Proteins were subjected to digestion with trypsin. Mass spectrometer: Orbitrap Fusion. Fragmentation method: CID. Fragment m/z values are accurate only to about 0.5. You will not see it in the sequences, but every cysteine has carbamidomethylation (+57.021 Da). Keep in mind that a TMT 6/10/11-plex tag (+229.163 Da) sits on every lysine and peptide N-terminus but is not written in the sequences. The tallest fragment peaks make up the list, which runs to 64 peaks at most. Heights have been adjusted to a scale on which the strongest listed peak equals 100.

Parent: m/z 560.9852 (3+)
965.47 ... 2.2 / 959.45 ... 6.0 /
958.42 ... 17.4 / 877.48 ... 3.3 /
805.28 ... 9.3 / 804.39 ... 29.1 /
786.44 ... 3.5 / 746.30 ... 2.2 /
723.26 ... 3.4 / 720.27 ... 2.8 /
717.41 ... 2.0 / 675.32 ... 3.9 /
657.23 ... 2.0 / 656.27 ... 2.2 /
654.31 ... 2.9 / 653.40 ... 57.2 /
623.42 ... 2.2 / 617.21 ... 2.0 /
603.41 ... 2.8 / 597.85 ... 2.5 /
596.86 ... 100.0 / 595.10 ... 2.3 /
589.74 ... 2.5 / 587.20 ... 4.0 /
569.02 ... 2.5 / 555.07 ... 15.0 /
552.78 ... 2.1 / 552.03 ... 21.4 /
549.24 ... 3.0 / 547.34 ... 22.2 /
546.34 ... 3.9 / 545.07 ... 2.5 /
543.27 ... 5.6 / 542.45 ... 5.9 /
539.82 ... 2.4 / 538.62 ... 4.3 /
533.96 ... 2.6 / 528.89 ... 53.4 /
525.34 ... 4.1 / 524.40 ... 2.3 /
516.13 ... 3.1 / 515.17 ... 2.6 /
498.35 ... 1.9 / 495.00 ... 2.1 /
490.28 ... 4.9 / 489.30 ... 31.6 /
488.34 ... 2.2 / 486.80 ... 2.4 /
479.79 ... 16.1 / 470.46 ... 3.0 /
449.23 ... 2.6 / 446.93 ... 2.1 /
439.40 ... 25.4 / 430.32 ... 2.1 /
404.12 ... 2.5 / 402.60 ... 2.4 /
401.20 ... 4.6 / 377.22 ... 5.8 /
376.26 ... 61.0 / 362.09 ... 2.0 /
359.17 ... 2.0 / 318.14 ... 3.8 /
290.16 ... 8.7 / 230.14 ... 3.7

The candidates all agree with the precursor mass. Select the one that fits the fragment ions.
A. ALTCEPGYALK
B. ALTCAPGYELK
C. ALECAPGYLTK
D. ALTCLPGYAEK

Choice A (ALTCEPGYALK). Count of matched b and y ions: 10 for A, 5 for B, 4 for C and 4 for D.

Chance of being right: 99%
Interpreted peaks:
* 596.86 = b9++
* 376.26 = y1
* 653.40 = b10++
* 489.30 = y2
* 804.39 = b5
* 439.40 = y6++
* 958.42 = b7
* 479.79 = b7++
* 555.07 = p-H2O+++
* 805.28 = b5 isotope
* 959.45 = b7 isotope
* 377.22 = y1 isotope
* 490.28 = y2 isotope
* 675.32 = b4
* 877.48 = y6
* 359.17 = y1-NH3